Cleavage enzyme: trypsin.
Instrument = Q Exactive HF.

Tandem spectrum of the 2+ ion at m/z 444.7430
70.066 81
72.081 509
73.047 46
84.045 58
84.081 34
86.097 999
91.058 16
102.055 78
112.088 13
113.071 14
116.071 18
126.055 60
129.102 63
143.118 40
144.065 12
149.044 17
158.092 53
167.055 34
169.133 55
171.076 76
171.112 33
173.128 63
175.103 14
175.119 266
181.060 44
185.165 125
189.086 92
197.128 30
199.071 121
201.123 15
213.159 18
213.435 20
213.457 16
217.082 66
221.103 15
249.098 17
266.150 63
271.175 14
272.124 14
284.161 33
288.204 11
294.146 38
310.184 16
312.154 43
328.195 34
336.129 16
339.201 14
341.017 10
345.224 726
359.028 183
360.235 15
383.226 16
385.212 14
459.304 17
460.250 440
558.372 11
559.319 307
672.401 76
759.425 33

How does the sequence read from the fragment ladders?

Taking the precursor at m/z 444.7430 with its charge of 2+, we get a neutral mass of 887.471 Da.

For the y series, read from the C-terminus and start from water plus a proton (19.018):
y1 175.119: +156.101 = R
y2 288.204: +113.085 = L/I
y3 345.224: +57.020 = G
y4 460.250: +115.026 = D
y5 559.319: +99.069 = V
y6 672.401: +113.082 = L/I
Beyond the last y ion, up to the whole peptide (MH+): 216.08 = a gap that fits D + T, or E + S (order open)

Putting the steps together: <216.08>LVDGLR. This is not a full sequence. L is written for L/I.

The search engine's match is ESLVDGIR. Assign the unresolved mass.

ES weighs 216.075, for the gap of 216.08.
Calculated mass 887.471 Da; observed 887.471 Da.

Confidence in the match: high, 99%
Fragment matches: 175.119 [y1], 288.204 [y2], 345.224 [y3], 460.250 [y4], 559.319 [y5], 672.401 [y6], 217.082 [b2], 158.092 [y1-NH3], 271.175 [y2-NH3], 328.195 [y3-NH3], 199.071 [b2-H2O], 312.154 [b3-H2O], 102.055 [a1], 189.086 [a2], 143.118 [int GI-CO], 171.112 [int GI], 173.128 [int SL-CO], 185.165 [int LV-CO], 201.123 [int SL], 213.159 [int LV], 272.124 [int VDG], 72.081 [imm V], 84.045 [imm E-H2O], 86.097 [imm L/I], 112.088 [imm R-NH3]